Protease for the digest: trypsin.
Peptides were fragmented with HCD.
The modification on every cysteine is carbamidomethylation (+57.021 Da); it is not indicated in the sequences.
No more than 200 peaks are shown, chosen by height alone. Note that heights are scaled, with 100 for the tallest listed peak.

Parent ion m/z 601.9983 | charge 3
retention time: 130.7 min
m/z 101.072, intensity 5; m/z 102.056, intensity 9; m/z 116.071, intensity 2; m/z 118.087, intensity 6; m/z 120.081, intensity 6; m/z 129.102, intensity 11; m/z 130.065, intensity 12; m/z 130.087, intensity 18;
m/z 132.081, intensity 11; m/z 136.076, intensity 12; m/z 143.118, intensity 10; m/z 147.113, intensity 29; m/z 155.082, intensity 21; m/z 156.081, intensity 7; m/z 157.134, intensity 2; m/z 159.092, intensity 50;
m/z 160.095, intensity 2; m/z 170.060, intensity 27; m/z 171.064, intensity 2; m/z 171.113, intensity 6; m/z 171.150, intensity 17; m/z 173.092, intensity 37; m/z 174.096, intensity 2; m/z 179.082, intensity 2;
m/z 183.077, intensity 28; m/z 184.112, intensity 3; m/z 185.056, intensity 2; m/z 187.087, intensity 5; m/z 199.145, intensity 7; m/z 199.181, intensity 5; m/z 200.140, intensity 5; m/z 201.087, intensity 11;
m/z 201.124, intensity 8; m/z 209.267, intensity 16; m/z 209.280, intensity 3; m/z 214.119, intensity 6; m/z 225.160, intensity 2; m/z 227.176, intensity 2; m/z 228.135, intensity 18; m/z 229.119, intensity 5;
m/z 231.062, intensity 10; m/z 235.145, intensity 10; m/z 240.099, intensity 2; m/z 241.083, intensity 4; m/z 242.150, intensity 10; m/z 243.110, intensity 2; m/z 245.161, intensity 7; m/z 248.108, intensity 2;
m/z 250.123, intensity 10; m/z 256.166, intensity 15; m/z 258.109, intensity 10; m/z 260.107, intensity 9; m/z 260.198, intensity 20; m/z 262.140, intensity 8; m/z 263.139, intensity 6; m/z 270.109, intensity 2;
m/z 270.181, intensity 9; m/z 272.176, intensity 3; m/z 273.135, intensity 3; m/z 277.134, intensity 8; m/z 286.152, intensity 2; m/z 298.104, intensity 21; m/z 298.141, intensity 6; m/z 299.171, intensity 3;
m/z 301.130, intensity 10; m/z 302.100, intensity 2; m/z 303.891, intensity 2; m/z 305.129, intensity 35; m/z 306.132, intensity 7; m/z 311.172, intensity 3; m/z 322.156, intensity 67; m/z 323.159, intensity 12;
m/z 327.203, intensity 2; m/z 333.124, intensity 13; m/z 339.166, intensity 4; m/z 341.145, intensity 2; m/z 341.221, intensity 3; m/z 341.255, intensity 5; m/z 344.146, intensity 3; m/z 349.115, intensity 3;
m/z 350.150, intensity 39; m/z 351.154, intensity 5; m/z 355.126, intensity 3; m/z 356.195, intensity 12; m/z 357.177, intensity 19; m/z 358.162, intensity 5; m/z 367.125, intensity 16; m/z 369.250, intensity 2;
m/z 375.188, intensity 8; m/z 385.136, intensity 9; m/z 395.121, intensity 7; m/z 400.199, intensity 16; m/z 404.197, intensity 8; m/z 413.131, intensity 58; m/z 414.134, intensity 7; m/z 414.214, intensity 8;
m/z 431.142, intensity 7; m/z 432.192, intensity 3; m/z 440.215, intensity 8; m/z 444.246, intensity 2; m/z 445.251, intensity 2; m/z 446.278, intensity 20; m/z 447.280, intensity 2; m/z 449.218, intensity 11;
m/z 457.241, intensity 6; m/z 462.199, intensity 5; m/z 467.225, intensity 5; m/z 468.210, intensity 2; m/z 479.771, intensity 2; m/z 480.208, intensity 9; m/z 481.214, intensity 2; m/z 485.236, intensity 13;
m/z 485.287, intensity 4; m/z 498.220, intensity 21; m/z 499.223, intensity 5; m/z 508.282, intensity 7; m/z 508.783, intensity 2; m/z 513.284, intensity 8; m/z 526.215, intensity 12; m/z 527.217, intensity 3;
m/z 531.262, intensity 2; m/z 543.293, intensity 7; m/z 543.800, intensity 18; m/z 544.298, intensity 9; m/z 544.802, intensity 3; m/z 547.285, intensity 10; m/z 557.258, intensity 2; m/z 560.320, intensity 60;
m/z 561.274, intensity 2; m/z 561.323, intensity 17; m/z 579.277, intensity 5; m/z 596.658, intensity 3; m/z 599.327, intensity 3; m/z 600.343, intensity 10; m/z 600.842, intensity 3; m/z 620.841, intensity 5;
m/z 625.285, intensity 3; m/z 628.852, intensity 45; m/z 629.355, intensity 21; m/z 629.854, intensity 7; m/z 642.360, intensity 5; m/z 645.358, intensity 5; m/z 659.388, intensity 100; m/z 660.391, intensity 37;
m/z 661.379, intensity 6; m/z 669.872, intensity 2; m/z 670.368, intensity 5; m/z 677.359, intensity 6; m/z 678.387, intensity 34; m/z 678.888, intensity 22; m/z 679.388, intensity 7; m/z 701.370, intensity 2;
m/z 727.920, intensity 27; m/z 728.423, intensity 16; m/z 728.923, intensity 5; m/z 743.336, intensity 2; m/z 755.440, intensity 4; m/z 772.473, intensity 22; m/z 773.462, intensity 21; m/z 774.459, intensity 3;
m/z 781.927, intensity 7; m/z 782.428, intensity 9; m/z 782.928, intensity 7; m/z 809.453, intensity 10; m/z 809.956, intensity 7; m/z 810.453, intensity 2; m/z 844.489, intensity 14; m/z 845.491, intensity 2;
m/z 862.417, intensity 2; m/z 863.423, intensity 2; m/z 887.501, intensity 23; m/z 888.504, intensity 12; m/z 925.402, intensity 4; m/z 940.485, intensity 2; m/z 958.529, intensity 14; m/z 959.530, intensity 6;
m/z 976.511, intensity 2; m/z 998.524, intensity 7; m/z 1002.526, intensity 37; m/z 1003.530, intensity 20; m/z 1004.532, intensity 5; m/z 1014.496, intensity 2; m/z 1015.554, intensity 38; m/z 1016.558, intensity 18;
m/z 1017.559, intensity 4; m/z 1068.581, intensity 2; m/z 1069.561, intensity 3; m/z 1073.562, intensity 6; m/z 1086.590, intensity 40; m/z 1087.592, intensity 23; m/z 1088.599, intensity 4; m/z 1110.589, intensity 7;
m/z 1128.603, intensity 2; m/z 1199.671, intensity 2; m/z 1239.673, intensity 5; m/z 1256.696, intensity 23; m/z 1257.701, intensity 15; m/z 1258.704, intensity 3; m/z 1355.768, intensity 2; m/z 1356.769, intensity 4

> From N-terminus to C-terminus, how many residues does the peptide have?
16 residues long.

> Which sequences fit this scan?
WYVVGLAGNAILREDK [99%]

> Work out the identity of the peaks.
147.113 y1
262.140 y2
547.285 y4
844.489 y7
958.529 y8
479.771 y8^2
1015.554 y9
508.282 y9^2
1086.590 y10
543.800 y10^2
1199.671 y11
600.343 y11^2
1256.696 y12
628.852 y12^2
1355.768 y13
678.387 y13^2
727.920 y14^2
809.453 y15^2
350.150 b2
449.218 b3
129.102 y1-H2O
130.087 y1-NH3
187.087 y3-H2O^2
642.360 y5-H2O
755.440 y6-H2O
998.524 y9-NH3
1068.581 y10-H2O
1069.561 y10-NH3
669.872 y13-NH3^2
322.156 a2
242.150 internal-GLA
243.110 internal-AGN
256.166 internal-VVG
270.181 internal-VGL
299.171 internal-NAI
341.221 internal-VGLA
356.195 internal-LAGN
369.250 internal-VVGL
102.056 immonium E
136.076 immonium Y
159.092 immonium W
160.095 immonium W isotope
323.159 a2 isotope
351.154 b2 isotope
508.783 y9^2 isotope
544.298 y10^2 isotope
544.802 y10^2 2nd isotope
600.842 y11^2 isotope
629.355 y12^2 isotope
629.854 y12^2 2nd isotope
678.888 y13^2 isotope
679.388 y13^2 2nd isotope
728.423 y14^2 isotope
728.923 y14^2 2nd isotope
809.956 y15^2 isotope
810.453 y15^2 2nd isotope
845.491 y7 isotope
959.530 y8 isotope
1016.558 y9 isotope
1017.559 y9 2nd isotope
1087.592 y10 isotope
1088.599 y10 2nd isotope
1257.701 y12 isotope
1258.704 y12 2nd isotope

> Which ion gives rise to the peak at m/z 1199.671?
Ion: y11. m/z: 1199.671. Corresponds to the last 11 residues (LAGNAILREDK), charge 1+.

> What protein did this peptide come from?
Neutrophil gelatinase-associated lipocalin (LCN2, P80188), residues 51 to 66.